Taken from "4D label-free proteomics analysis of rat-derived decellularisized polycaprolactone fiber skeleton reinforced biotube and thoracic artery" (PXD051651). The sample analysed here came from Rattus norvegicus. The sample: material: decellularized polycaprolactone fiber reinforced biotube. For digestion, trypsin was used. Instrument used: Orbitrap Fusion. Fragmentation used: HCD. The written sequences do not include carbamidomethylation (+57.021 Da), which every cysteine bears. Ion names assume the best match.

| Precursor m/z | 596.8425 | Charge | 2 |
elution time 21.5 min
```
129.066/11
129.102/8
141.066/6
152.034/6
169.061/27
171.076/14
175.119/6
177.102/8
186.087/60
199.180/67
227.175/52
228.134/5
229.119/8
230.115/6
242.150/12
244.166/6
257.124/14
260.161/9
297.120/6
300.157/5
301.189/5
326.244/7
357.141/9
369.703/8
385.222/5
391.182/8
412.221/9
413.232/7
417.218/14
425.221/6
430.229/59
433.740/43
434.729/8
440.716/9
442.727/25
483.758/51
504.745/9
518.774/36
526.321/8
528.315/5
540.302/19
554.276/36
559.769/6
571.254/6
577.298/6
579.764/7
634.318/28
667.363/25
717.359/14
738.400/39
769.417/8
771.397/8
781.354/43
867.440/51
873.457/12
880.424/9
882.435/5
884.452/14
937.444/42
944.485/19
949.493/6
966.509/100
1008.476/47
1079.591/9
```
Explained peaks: 175.119 [y1], 199.180 [a2], 227.175 [b2], 229.119 [int VE], 300.157 [int VEA], 326.244 [b3], 369.703 [y6^2], 417.218 [y3], 425.221 [y7-H2O^2], 483.758 [y8^2], 526.321 [b5], 540.302 [y9^2], 554.276 [y4], 667.363 [y5], 738.400 [y6], 867.440 [y7], 949.493 [y8-NH3], 966.509 [y8], 1079.591 [y9]
Peptide matches:
  IIVEALHNQR | 99%
Modified residues: none | Formula: C52H89N17O15 | Precursor error: -1.6 ppm | Backbone bonds with an ion: 8 of 9